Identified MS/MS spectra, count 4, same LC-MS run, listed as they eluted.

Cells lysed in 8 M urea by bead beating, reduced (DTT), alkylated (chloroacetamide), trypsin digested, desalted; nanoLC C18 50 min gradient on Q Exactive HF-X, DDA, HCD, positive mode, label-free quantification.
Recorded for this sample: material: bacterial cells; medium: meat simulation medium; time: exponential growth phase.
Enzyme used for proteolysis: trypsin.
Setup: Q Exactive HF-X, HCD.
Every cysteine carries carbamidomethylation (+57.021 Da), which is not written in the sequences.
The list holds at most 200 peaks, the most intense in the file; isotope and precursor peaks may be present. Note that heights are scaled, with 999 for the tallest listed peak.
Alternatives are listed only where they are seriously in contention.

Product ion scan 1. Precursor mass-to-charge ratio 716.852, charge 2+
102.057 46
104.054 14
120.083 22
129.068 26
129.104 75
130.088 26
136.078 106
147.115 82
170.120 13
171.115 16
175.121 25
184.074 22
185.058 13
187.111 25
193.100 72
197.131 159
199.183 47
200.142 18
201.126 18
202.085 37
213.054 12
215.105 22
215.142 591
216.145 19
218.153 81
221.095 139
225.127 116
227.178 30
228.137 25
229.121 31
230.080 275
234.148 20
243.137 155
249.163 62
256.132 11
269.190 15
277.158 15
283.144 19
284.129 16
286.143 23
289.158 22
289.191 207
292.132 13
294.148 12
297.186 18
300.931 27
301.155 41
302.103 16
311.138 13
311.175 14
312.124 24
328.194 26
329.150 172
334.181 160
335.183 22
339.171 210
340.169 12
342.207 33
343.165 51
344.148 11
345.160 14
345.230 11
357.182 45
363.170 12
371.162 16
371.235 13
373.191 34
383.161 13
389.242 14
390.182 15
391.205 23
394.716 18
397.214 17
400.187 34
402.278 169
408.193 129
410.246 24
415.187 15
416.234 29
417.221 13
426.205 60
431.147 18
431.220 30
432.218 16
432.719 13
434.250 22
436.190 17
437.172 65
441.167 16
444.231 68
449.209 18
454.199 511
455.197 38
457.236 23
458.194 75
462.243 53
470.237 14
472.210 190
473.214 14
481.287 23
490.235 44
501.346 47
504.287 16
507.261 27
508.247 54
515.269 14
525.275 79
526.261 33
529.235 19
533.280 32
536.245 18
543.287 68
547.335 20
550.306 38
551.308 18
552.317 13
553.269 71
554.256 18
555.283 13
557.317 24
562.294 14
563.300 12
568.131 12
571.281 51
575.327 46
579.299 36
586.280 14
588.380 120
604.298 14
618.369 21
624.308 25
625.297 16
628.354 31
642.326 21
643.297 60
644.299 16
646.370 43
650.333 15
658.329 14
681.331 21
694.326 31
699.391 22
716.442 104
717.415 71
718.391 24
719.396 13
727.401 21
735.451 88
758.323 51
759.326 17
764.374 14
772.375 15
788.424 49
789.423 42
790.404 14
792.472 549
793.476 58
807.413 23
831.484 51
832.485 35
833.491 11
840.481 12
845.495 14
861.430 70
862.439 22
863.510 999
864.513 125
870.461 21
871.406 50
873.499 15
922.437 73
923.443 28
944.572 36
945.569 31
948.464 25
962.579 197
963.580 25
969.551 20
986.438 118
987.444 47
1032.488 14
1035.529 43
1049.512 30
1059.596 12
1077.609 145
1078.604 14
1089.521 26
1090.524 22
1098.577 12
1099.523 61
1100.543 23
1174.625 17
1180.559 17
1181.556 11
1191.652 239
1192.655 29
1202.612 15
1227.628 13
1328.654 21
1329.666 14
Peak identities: 175.121 (y1 +R); 643.297 (y5); 758.323 (y6 +D); 871.406 (y7 +L); 986.438 (y8 +D); 1099.523 (y9 +I); 221.095 (b2 +GY); 334.181 (b3 +L); 562.294 (b5 +ID); 790.404 (b7 +LD); 579.299 (y5-CH4SO); 694.326 (y6-CH4SO); 807.413 (y7-CH4SO); 922.437 (y8-CH4SO); 1035.529 (y9-CH4SO); 193.100 (a2); 104.054 (imm M); 136.078 (imm Y); 335.183 (b3 M+1); 644.299 (y5 M+1); 759.326 (y6 M+1); 923.443 (y8-CH4SO M+1); 987.444 (y8 M+1)
Top hit: GYLIDLDGTM(+15.99)YR
ID confidence: fairly confident, 90%
Other possibilities: n/a
Chemical formula: C63H97N15O21S | Backbone bonds with an ion: 7 of 11 | Order not fixed by the main ion series: G1-Y2, G8-Y11
Further peaks fit a co-eluting peptide: EINDVAGFSVIAAK, charge 2, m/z 717.40; its peaks: 147.115 (y1); 218.153 (y2); 243.137 (b2); 289.191 (y3); 357.182 (b3); 402.278 (y4); 472.210 (b4); 501.346 (y5); 571.281 (b5); 588.380 (y6); 735.451 (y7); 792.472 (y8); 863.510 (y9); 962.579 (y10); 1077.609 (y11); 1191.652 (y12)

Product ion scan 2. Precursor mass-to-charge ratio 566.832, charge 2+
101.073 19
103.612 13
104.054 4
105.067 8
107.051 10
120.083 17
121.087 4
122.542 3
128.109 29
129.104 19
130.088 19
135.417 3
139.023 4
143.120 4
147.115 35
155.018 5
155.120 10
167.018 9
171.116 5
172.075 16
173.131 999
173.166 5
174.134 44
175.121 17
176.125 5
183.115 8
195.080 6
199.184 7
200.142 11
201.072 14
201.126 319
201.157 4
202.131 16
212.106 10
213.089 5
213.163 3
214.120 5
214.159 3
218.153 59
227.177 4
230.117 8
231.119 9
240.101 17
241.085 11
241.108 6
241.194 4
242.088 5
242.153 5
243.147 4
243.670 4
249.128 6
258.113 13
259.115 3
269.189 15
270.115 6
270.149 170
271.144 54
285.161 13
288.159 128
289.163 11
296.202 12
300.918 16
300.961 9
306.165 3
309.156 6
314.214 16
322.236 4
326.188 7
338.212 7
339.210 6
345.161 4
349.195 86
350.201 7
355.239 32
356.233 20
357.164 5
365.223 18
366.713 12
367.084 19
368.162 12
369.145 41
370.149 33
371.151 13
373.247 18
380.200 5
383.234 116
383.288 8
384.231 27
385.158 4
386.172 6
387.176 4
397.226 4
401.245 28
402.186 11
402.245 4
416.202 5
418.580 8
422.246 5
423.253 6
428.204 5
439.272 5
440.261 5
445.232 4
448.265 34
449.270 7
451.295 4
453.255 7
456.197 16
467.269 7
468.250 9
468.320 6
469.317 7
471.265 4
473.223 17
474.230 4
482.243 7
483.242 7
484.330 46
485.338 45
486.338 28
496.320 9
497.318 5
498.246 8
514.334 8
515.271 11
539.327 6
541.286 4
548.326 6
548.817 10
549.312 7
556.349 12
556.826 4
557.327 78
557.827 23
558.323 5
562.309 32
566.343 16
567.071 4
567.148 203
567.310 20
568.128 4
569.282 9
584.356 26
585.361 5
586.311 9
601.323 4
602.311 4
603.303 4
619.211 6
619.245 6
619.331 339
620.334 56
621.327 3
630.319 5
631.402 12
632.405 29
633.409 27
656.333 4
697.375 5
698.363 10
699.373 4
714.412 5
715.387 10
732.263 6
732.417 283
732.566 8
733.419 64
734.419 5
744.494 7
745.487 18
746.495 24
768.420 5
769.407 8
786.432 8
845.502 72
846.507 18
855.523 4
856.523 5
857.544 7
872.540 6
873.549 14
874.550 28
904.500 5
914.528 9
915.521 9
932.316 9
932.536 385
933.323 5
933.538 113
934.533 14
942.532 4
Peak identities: 147.115 (y1 +K); 218.153 (y2 +A); 349.195 (y3 +M); 448.265 (y4 +V); 562.309 (y5 +N); 619.331 (y6 +G); 732.417 (y7 +L); 366.713 (y7^2+); 845.502 (y8 +L); 423.253 (y8^2+); 932.536 (y9 +S); 201.126 (b2 +SI); 288.159 (b3 +S); 401.245 (b4 +L); 514.334 (b5 +L); 129.104 (y1-H2O); 130.088 (y1-NH3); 200.142 (y2-H2O); 602.311 (y6-NH3); 715.387 (y7-NH3); 914.528 (y9-H2O); 183.115 (b2-H2O); 270.149 (b3-H2O); 383.234 (b4-H2O); 496.320 (b5-H2O); 173.131 (a2); 373.247 (a4); 486.338 (a5); 143.120 (internal LG-CO); 171.116 (internal LG); 172.075 (internal GN); 199.184 (internal LL-CO); 214.120 (internal NV); 227.177 (internal LL); 231.119 (internal VM); 271.144 (internal GNV); 285.161 (internal LGN); 296.202 (internal ISL-H2O); 314.214 (internal ISL); 345.161 (internal NVM); 384.231 (internal LGNV); 402.186 (internal GNVM); 416.202 (internal NVMA); 104.054 (imm M); 174.134 (a2 M+1); 202.131 (b2 M+1); 289.163 (b3 M+1); 350.201 (y3 M+1); 402.245 (b4 M+1); 449.270 (y4 M+1); 620.334 (y6 M+1); 733.419 (y7 M+1); 734.419 (y7 M+2); 846.507 (y8 M+1); 933.538 (y9 M+1); 934.533 (y9 M+2)
Top hit: SISLLGNVMAK
ID confidence: confident, 99%
Other possibilities: n/a
Chemical formula: C49H89N13O15S | Backbone bonds with an ion: 9 of 10 | Order not fixed by the main ion series: S1-I2

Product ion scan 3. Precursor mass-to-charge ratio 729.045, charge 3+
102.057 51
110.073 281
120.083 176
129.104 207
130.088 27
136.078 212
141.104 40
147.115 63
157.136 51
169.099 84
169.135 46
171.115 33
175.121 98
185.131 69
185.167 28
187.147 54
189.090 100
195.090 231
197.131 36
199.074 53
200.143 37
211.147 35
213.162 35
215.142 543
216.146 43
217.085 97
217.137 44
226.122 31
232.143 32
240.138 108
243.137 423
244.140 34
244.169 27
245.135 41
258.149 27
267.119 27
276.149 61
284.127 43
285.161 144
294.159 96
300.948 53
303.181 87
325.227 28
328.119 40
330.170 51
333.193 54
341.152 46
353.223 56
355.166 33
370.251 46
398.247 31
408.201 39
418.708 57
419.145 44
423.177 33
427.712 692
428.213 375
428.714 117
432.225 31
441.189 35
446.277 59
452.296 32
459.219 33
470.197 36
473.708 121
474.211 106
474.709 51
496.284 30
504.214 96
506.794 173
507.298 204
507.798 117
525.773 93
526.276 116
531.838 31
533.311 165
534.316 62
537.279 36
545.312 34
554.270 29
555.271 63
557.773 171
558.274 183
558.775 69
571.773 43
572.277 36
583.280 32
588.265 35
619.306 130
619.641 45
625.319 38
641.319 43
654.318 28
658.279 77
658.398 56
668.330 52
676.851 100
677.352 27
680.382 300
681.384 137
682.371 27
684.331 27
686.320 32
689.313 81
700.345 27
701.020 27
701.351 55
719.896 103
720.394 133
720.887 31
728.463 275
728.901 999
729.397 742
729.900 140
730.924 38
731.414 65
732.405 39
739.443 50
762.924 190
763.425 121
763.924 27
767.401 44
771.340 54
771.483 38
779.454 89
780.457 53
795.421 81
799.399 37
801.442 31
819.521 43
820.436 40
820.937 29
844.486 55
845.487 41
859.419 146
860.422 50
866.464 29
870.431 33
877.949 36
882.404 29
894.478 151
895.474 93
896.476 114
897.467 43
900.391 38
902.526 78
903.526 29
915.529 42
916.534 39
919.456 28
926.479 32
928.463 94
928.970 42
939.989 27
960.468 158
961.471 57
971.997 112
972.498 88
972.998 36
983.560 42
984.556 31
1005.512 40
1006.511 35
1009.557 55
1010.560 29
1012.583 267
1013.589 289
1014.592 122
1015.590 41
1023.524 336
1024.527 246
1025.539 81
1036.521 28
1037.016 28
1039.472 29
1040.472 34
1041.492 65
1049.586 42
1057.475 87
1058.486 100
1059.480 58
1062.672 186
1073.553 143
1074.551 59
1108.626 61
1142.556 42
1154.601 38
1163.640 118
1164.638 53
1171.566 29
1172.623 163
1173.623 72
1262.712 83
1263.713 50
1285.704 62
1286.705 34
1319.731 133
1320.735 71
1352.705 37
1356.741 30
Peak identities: 175.121 (y1 +R); 459.219 (y3 +HM(+15.99)); 588.265 (y4 +E); 689.313 (y5 +T); 859.419 (y7 +GI); 960.468 (y8 +T); 1073.553 (y9 +L); 537.279 (y9^2+); 1172.623 (y10 +V); 1285.704 (y11 +I); 1356.741 (y12 +A); 762.924 (y14^2+ +PA); 820.436 (y15^2+ +D); 877.949 (y16^2+ +D); 971.997 (y18^2+ +ST); 1036.521 (y19^2+ +E); 243.137 (b2 +IE); 330.170 (b3 +S); 795.421 (y7-CH4SO); 1009.557 (y9-CH4SO); 1108.626 (y10-CH4SO); 730.924 (y14-CH4SO^2+); 939.989 (y18-CH4SO^2+); 215.142 (a2); 240.138 (internal PAA); 284.127 (internal DPA); 328.119 (internal DDP); 353.223 (internal PAAI); 355.166 (internal DPAA); 419.145 (internal STDD); 452.296 (internal PAAIV); 102.057 (imm E); 110.073 (imm H); 216.146 (a2 M+1); 244.140 (b2 M+1); 763.425 (y14^2+ M+1); 763.924 (y14^2+ M+2); 820.937 (y15^2+ M+1); 860.422 (y7 M+1); 961.471 (y8 M+1); 972.498 (y18^2+ M+1); 972.998 (y18^2+ M+2); 1010.560 (y9-CH4SO M+1); 1037.016 (y19^2+ M+1); 1074.551 (y9 M+1); 1173.623 (y10 M+1); 1286.705 (y11 M+1)
Top hit: IESTDDPAAIVLTGITEHM(+15.99)R
ID confidence: confident, 99%
Other possibilities: n/a
Chemical formula: C92H153N25O34S | Backbone bonds with an ion: 16 of 19 | Order not fixed by the main ion series: P7-A8, G14-I15, H18-M19

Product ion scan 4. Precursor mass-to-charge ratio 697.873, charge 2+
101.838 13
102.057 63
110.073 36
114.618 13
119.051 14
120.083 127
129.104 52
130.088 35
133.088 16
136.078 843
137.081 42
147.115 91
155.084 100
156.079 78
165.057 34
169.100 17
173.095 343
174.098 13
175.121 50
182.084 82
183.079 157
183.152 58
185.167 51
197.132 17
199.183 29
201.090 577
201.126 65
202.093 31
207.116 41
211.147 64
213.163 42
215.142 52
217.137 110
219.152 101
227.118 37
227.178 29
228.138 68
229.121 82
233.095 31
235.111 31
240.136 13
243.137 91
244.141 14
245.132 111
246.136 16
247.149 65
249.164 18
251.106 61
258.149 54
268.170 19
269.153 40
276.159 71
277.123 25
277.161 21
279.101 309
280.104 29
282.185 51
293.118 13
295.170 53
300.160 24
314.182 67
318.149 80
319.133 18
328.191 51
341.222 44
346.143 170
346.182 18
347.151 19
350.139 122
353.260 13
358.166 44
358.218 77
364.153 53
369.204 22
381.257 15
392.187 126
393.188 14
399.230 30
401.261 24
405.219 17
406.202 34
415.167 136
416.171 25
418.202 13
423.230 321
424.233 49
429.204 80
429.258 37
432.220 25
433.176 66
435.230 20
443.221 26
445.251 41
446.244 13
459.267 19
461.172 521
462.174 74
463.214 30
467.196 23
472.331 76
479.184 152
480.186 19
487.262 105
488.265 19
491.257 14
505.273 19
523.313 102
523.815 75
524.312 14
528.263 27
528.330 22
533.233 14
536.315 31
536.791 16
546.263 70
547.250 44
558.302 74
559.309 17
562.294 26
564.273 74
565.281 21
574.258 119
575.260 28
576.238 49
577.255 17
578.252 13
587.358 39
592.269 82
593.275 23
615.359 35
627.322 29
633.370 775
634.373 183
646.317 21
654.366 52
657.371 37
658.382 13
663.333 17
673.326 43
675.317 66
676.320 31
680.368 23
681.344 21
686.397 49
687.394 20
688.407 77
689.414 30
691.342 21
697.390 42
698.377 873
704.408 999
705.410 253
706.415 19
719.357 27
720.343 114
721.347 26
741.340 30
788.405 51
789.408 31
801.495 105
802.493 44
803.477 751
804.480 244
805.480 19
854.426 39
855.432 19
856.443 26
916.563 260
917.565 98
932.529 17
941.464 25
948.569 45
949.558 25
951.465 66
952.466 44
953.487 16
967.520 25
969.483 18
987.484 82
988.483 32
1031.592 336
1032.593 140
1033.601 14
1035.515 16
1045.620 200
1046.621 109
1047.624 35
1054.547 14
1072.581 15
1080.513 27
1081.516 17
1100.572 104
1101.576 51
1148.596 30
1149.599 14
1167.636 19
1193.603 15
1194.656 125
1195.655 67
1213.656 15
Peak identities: 147.115 (y1 +K); 276.159 (y2 +E); 423.230 (y3 +F); 536.315 (y4 +I); 633.370 (y5 +P); 704.408 (y6 +A); 803.477 (y7 +V); 916.563 (y8 +L); 1031.592 (y9 +D); 1194.656 (y10 +Y); 201.090 (b2 +EA); 364.153 (b3 +Y); 479.184 (b4 +D); 592.269 (b5 +L); 691.342 (b6 +V); 129.104 (y1-H2O); 130.088 (y1-NH3); 258.149 (y2-H2O); 405.219 (y3-H2O); 406.202 (y3-NH3); 615.359 (y5-H2O); 686.397 (y6-H2O); 183.079 (b2-H2O); 346.143 (b3-H2O); 461.172 (b4-H2O); 574.258 (b5-H2O); 673.326 (b6-H2O); 102.057 (a1); 173.095 (a2); 564.273 (a5); 169.100 (internal AP); 183.152 (internal PI-CO); 185.167 (internal LV-CO); 201.126 (internal DL-CO); 207.116 (internal AY-CO); 211.147 (internal PI); 213.163 (internal LV); 229.121 (internal DL); 235.111 (internal AY); 251.106 (internal YD-CO); 268.170 (internal VAP); 277.123 (internal FE); 279.101 (internal YD); 282.185 (internal API); 328.191 (internal DLV); 350.139 (internal AYD); 358.218 (internal PIF); 381.257 (internal LVAP); 392.187 (internal YDL); 399.230 (internal DLVA); 429.258 (internal APIF); 487.262 (internal PIFE); 491.257 (internal YDLV); 120.083 (imm F); 136.078 (imm Y); 137.081 (imm Y M+1); 174.098 (a2 M+1); 202.093 (b2 M+1); 277.161 (y2 M+1); 280.104 (internal YD M+1); 393.188 (internal YDL M+1); 424.233 (y3 M+1); 462.174 (b4-H2O M+1); 480.186 (b4 M+1); 488.265 (internal PIFE M+1); 565.281 (a5 M+1); 575.260 (b5-H2O M+1); 593.275 (b5 M+1); 634.373 (y5 M+1); 687.394 (y6-H2O M+1); 705.410 (y6 M+1); 706.415 (y6 M+2); 804.480 (y7 M+1); 805.480 (y7 M+2); 917.565 (y8 M+1); 1032.593 (y9 M+1); 1033.601 (y9 M+2); 1195.655 (y10 M+1)
Top hit: EAYDLVAPIFEK
ID confidence: confident, 99%
Other possibilities: n/a
Chemical formula: C66H99N13O20 | Backbone bonds with an ion: 10 of 11 | Order not fixed by the main ion series: E1-A2